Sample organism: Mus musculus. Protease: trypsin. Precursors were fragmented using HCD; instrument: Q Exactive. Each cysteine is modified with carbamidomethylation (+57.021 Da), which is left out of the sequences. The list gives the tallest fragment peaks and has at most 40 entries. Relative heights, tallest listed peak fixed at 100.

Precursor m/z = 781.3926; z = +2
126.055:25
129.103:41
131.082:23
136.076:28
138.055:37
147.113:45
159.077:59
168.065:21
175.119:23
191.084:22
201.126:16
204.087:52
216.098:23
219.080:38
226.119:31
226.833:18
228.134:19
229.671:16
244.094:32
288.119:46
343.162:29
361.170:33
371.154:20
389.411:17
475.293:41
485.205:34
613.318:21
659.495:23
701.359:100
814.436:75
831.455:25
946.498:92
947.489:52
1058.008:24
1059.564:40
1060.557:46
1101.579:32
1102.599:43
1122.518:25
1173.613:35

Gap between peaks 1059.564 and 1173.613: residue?
The gap amounts to 114.049; the matching residue is asparagine (N) at residue mass 114.043.

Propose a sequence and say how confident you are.
SAETNIDQDITNLK (very strong, 99%)

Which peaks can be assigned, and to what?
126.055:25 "?"
129.103:41 "y1-H2O"
131.082:23 "a2"
136.076:28 "?"
138.055:37 "?"
147.113:45 "y1"
159.077:59 "b2"
168.065:21 "?"
175.119:23 "?"
191.084:22 "?"
201.126:16 "?"
204.087:52 "?"
216.098:23 "?"
219.080:38 "?"
226.119:31 "?"
226.833:18 "?"
228.134:19 "?"
229.671:16 "?"
244.094:32 "?"
288.119:46 "b3"
343.162:29 "int. NID"
361.170:33 "?"
371.154:20 "b4-H2O"
389.411:17 "?"
475.293:41 "y4"
485.205:34 "b5-H2O"
613.318:21 "?"
659.495:23 "?"
701.359:100 "?"
814.436:75 "y7-NH3"
831.455:25 "y7"
946.498:92 "y8"
947.489:52 "?"
1058.008:24 "?"
1059.564:40 "y9"
1060.557:46 "?"
1101.579:32 "?"
1102.599:43 "?"
1122.518:25 "?"
1173.613:35 "y10"